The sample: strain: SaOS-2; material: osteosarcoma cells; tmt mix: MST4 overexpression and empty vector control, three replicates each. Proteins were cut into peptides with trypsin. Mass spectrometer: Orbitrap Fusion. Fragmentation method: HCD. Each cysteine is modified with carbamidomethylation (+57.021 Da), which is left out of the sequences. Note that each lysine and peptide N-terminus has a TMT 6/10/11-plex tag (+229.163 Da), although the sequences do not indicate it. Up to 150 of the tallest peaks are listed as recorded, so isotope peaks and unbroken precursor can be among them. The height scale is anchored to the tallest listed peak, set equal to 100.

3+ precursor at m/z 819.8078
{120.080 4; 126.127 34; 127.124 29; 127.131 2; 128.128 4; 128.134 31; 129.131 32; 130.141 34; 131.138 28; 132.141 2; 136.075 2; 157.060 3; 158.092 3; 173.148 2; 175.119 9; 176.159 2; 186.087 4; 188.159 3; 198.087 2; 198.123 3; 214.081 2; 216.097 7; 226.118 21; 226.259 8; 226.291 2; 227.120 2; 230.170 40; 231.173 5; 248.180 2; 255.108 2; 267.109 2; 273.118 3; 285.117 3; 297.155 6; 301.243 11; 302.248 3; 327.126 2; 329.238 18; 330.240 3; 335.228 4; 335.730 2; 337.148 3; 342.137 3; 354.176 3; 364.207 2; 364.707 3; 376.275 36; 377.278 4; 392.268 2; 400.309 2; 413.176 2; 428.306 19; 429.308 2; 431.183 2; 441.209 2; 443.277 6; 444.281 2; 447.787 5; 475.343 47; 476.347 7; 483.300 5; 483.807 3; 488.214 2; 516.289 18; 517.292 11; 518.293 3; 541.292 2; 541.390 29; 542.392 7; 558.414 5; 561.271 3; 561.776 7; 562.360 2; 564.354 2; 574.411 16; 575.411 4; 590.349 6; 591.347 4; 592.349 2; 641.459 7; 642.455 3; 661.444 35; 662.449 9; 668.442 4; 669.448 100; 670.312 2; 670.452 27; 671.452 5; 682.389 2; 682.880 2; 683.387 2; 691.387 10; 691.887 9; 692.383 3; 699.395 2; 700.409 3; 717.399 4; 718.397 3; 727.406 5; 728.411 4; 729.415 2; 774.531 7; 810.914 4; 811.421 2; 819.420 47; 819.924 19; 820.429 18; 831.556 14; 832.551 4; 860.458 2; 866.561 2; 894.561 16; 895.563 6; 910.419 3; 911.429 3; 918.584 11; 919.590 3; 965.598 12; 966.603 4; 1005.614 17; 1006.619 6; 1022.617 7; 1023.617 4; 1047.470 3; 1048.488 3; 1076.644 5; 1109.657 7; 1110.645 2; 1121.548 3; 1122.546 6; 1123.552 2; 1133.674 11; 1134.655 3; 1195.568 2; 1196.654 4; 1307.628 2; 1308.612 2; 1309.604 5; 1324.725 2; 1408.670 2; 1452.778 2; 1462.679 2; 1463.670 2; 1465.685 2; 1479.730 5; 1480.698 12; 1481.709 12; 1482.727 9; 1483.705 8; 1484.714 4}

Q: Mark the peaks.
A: y1 376.275 | y2 475.343 | y3 574.411 | y4 661.444 | y5 774.531 | y6 831.556 | y7 918.584 | y8 1005.614 | y9 1076.644 | y10 1133.674 | b1 329.238 | b2 428.306 | b3 541.390 | b4 669.448 | b6 894.561 | b7 965.598 | b8 1022.617 | b9 1109.657 | a1 301.243 | a2 400.309 | a6 866.561 | int QG-CO 158.092 | int QG 186.087 | int SQ-H2O 198.087 | int QP-CO 198.123 | int SQ 216.097 | int QP 226.118 | int SQG-H2O 255.108 | int SQG 273.118 | int PQA 297.155 | int QPQ 354.176 | int PQAGS 441.209 | whole tag 230.170 | reporter ion 126.127 | reporter ion 127.124 | reporter ion 127.131 | reporter ion 128.128 | reporter ion 128.134 | reporter ion 129.131 | reporter ion 130.141 | reporter ion 131.138 | reporter ion isotope 132.141 | int QP isotope 227.120 | whole tag isotope 231.173 | a1 isotope 302.248 | b1 isotope 330.240 | y1 isotope 377.278 | b2 isotope 429.308 | y2 isotope 476.347 | b3 isotope 542.392 | y3 isotope 575.411 | y4 isotope 662.449 | b4 isotope 670.452 | b4 2nd isotope 671.452 | b6 isotope 895.563 | y7 isotope 919.590 | b7 isotope 966.603 | y8 isotope 1006.619 | b8 isotope 1023.617

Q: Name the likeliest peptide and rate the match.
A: {"VVLQPQAGSSQGASSGLSVVK": "confident, 99%"}

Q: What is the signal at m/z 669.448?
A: The signal at m/z 669.448 is annotated b4: the first 4 residues (VVLQ), charge 1+.

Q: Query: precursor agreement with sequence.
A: With a calculated m/z of 819.8074, the error comes to +0.5 ppm.